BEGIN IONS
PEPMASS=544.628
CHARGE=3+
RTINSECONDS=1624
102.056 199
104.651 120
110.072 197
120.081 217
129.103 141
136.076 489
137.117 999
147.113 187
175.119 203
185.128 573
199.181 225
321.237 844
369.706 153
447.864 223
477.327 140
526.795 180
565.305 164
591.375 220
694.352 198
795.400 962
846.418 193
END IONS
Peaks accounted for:
- y1 +R(+10), 185.128
- y2 +K(+8), 321.237
- y4 +ED, 565.305
- y5 +E, 694.352
- y6 +T, 795.400
- b5, 477.327
- b6 +N, 591.375
- b7^2 +M(ox), 369.706
- imm E, 102.056
Putative peptide: K(+8)GVAINM(ox)VTEEDK(+8)R(+10)
P(correct): 99%
Chemical formula: C48[13C]18H116N12[15N]8O24S; Theoretical neutral mass: 1630.8559 Da; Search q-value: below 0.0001; Measured neutral mass: 1630.862 Da

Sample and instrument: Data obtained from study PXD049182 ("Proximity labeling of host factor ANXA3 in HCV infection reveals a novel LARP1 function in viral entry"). The sample: organism: Homo sapiens; hepatitis C virus; strain: Huh7.5; material: cell lysate streptavidin pull-down; extract: biotinylated proteins, streptavidin enrichment, in-gel trypsin digest. Cleavage enzyme: trypsin. Run on Q Exactive, fragmented with HCD.